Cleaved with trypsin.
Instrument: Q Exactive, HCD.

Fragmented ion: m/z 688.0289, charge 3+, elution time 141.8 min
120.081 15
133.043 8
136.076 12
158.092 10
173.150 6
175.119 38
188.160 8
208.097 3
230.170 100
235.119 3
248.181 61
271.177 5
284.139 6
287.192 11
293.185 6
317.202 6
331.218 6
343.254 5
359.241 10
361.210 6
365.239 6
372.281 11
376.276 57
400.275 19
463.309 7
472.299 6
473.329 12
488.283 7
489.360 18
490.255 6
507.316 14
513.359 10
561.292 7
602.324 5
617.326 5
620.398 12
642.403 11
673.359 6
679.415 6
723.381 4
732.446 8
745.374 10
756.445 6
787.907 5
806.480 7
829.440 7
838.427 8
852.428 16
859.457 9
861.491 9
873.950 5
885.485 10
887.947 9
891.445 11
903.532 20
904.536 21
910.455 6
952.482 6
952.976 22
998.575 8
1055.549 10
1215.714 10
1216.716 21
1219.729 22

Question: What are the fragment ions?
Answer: 175.12 -> y1; 359.24 -> y3; 488.28 -> y4; 617.33 -> y5; 859.46 -> y7; 361.21 -> b1; 490.26 -> b2; 561.29 -> b3; 891.45 -> b7; 602.32 -> b10^2; 723.38 -> b12^2; 787.91 -> b13^2; 852.43 -> b14^2; 887.95 -> b15^2; 158.09 -> y1-17; 271.18 -> y2-17; 1055.55 -> y9-17; 745.37 -> b5-18; 230.17 -> whole tag

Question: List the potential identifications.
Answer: [TMT6plex]-MEATTAGVGRLEEEALR (confidence 99%)
Another precursor seems to contribute: [TMT6plex]-GLLENELK[TMT6plex] (2+, m/z 687.42): 376.28 -> y1; 400.28 -> b2; 489.36 -> y2; 513.36 -> b3; 642.40 -> b4; 732.45 -> y4; 756.45 -> b5; 861.49 -> y5; 885.49 -> b6; 998.58 -> b7